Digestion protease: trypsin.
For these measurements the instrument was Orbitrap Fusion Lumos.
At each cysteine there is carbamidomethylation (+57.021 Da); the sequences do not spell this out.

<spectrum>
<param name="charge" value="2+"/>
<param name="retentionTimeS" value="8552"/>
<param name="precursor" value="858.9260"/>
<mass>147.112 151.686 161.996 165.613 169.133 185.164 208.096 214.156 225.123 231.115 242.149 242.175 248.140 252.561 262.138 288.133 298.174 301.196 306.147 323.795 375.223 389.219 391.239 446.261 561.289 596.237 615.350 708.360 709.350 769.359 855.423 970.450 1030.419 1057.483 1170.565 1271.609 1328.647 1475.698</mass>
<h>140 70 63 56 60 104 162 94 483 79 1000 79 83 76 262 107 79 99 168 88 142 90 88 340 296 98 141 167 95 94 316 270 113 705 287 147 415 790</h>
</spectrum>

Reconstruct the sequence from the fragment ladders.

The precursor appears at m/z 858.9260 with charge 2+; its neutral mass is 1715.837 Da.

y ladder, read from the C-terminal end, beginning with water plus a proton (19.018):
y1 147.112: +128.094 = K
y2 262.138: +115.026 = D
y3 375.223: +113.085 = L/I
y4 446.261: +71.038 = A
y5 561.289: +115.028 = D
y6 708.360: +147.071 = F
y7 855.423: +147.063 = F
y8 970.450: +115.027 = D
y9 1057.483: +87.033 = S
y10 1170.565: +113.082 = L/I
y12 1328.647: +158.082 = a gap that fits A + S, or G + T (order open)
y13 1475.698: +147.051 = F
MH+ exceeds the last y ion by 241.15, corresponding to a gap that fits L/I + Q (order open)

Start at 1.007 (a proton) and follow the b series from the N-terminus:
b2 242.149: +241.142 = a gap that fits L/I + Q (order open)
b3 389.219: +147.070 = F
b(n) 1271.609: +882.390 = a gap that this step does not resolve

What the steps support is <gap 241.142>F<gap 158.082>LSDFFDALDK; they leave the rest open. L = Leu or Ile.

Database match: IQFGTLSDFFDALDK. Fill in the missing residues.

241.142 = IQ (calculated 241.143)
158.082 = GT (calculated 158.069)
The whole peptide comes to 1715.841 Da, against 1715.837 measured.

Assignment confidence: high
Marked peaks:
ion	m/z
y1	147.112
a2	214.156
b2-NH3	225.123
b2	242.149
y2	262.138
int(FGT-H2O)	288.133
int(FGT)	306.147
y3	375.223
b3	389.219
y4	446.261
y5	561.289
y6	708.360
y7	855.423
y8	970.450
y9	1057.483
y10	1170.565
b11	1271.609
y12	1328.647
y13	1475.698